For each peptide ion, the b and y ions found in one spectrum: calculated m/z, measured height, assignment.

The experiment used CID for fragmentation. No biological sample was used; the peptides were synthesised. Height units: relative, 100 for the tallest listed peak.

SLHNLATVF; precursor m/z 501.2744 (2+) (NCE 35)
166.086 36 y1
201.123 6 b2
265.155 17 y2
338.182 1 b3
366.202 9 y3
369.201 2 b7 2+
401.216 10 y7 2+
418.735 100 b8 2+
437.239 5 y4
452.225 2 b4
457.758 3 y8 2+
565.309 5 b5
636.346 20 b6
664.366 2 y6
737.394 35 b7
836.462 83 b8

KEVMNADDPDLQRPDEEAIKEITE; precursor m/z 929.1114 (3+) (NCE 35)
357.213 2 b3
488.254 3 b4
491.235 2 y4
602.297 2 b5
619.330 12 y5
673.334 4 b6
715.362 2 y12 2+
732.414 3 y6
756.859 11 b13 2+
779.391 3 y13 2+
788.361 16 b7
803.451 25 y7
805.386 3 b14 2+
835.933 39 y14 2+
862.899 23 b15 2+
893.447 2 y15 2+
903.388 81 b8
932.494 3 y8
941.973 85 y16 2+
991.942 12 b17 2+
999.487 20 y17 2+
1000.440 6 b9
1027.460 25 b18 2+
1057.000 11 y18 2+
1061.536 11 y9
1084.002 100 b19 2+
1092.519 25 y19 2+
1115.467 18 b10
1148.050 20 b20 2+
1149.540 14 y20 2+
1212.571 9 b21 2+
1215.060 13 y21 2+
1228.551 2 b11
1264.595 28 y22 2+
1269.113 7 b22 2+
1273.616 4 y11
1319.637 3 b23 2+
1329.116 15 y23 2+
1356.610 1 b12
1882.939 2 y16

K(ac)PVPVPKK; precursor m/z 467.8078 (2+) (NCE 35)
147.113 8 y1
268.166 30 b2
275.208 2 y2
334.229 1 y6 2+
367.234 100 b3
372.261 50 y3
394.755 1 b7 2+
563.355 67 b5
568.382 84 y5
660.408 3 b6
667.450 36 y6
764.503 26 y7
788.503 50 b7

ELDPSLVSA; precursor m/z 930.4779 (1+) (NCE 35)
542.246 2 b5
573.324 16 y6
655.330 16 b6
688.351 3 y7
754.398 100 b7
841.430 28 b8

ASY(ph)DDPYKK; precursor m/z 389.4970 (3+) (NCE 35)
147.113 3 y1
159.076 2 b2
268.166 100 y4 2+
275.208 2 y2
325.679 29 y5 2+
383.193 31 y6 2+
402.106 1 b3
438.271 6 y3
504.707 36 y7 2+
517.133 16 b4
535.324 7 y4
548.223 52 y8 2+
632.160 35 b5
650.351 1 y5

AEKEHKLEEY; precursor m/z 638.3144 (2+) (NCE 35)
182.081 2 y1
201.087 1 b2
311.124 4 y2
329.182 4 b3
409.706 1 y6 2+
418.735 2 b7 2+
440.166 7 y3
458.225 14 b4
474.227 4 y7 2+
483.256 13 b8 2+
538.275 70 y8 2+
547.777 100 b9 2+
553.250 3 y4
595.283 15 b5
602.796 6 y9 2+
681.345 15 y5
723.378 14 b6
818.404 32 y6
836.462 13 b7
947.447 15 y7
965.505 20 b8
1075.542 5 y8
1094.548 2 b9

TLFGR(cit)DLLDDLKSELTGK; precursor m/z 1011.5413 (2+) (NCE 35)
419.229 1 b4
634.341 4 y6
691.341 2 b6
762.436 2 y7
875.520 5 y8
990.547 100 y9
1105.573 3 y10
1147.563 2 b10
1218.658 2 y11
1331.742 2 y12
1446.769 13 y13

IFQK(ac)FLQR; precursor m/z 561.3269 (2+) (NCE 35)
175.119 11 y1
261.160 24 b2
282.169 5 y4 2+
303.178 59 y2
389.218 21 b3
416.262 34 y3
431.251 100 y6 2+
474.271 5 b7 2+
504.785 56 y7 2+
706.392 21 b5
733.436 62 y5
819.476 47 b6
861.494 74 y6
947.535 22 b7
1008.562 4 y7

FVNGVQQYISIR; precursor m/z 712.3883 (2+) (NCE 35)
247.144 3 b2
288.203 4 y2
361.187 5 b3
375.235 37 y3
418.208 6 b4
454.253 3 y7 2+
488.319 14 y4
503.788 2 y8 2+
517.277 22 b5
532.298 3 y9 2+
589.320 100 y10 2+
638.854 4 y11 2+
645.336 5 b6
651.382 14 y5
773.394 6 b7
779.441 30 y6
907.500 50 y7
936.457 5 b8
1006.568 6 y8
1049.542 15 b9
1063.589 16 y9
1136.573 3 b10
1177.632 14 y10
1249.658 3 b11

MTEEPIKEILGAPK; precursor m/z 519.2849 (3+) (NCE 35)
233.095 6 b2
244.166 2 y2
315.203 1 y3
372.224 9 y4
415.210 1 b7 2+
428.269 3 y8 2+
484.811 1 y9 2+
485.308 8 y5
491.181 4 b4
533.337 8 y10 2+
536.273 3 b9 2+
592.815 1 b10 2+
598.392 10 y6
656.844 2 b12 2+
662.380 57 y12 2+
701.317 2 b6
705.371 1 b13 2+
712.903 100 y13 2+
727.435 2 y7
958.455 1 b8
1071.539 1 b9

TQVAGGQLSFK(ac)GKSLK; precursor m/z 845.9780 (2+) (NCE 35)
260.197 4 y2
329.182 21 b3
347.229 21 y3
400.219 9 b4
457.241 6 b5
468.779 3 y8 2+
475.324 5 y4
514.262 10 b6
525.321 4 y9 2+
532.345 51 y5
580.309 2 b11 2+
589.351 4 y10 2+
608.820 4 b12 2+
617.861 9 y11 2+
642.321 10 b7
646.372 37 y12 2+
672.867 8 b13 2+
681.891 86 y13 2+
702.451 29 y6
716.383 16 b14 2+
731.425 100 y14 2+
755.405 19 b8
772.925 10 b15 2+
795.454 8 y15 2+
849.519 5 y7
936.551 92 y8
989.505 6 b10
1049.635 70 y9
1159.611 18 b11
1177.694 20 y10
1216.632 14 b12
1234.715 45 y11
1291.737 100 y12
1344.727 18 b13
1362.774 87 y13
1431.759 16 b14
1461.842 30 y14
1544.843 14 b15